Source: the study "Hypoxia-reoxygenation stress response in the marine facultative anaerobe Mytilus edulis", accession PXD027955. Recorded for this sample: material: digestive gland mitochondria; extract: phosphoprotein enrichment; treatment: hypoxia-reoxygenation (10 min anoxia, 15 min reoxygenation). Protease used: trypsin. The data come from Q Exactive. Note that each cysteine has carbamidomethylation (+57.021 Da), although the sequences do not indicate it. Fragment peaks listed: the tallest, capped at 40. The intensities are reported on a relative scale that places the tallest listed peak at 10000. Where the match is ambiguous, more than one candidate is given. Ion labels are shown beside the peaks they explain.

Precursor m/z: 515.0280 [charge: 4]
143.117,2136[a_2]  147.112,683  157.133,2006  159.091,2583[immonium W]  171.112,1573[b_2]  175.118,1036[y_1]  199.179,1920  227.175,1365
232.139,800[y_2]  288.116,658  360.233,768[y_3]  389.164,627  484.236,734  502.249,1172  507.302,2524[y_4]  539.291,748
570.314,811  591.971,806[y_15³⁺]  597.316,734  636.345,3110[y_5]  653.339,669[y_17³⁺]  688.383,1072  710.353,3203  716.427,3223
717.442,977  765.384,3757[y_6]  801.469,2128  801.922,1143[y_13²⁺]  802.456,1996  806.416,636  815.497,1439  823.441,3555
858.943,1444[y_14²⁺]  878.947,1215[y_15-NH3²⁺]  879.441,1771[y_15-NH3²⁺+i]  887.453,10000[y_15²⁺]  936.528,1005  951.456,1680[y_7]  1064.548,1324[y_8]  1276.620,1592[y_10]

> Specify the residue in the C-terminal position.
Arginine (R)

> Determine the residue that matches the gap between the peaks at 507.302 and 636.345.
A difference of 129.043 is observed; it matches glutamate (E), residue mass 129.043.

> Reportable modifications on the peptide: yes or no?
The answer is no.

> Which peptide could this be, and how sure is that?
VAIGNGLRPDIWEEFKGR - 99%

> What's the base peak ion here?
m/z: 887.453 | Ion: y_15²⁺ | Description: the last 15 residues (GNGLRPDIWEEFKGR), charge 2+

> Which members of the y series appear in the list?
y1, y2, y3, y4, y5, y6, y7, y8, y10, y13, y14, y15 and y17.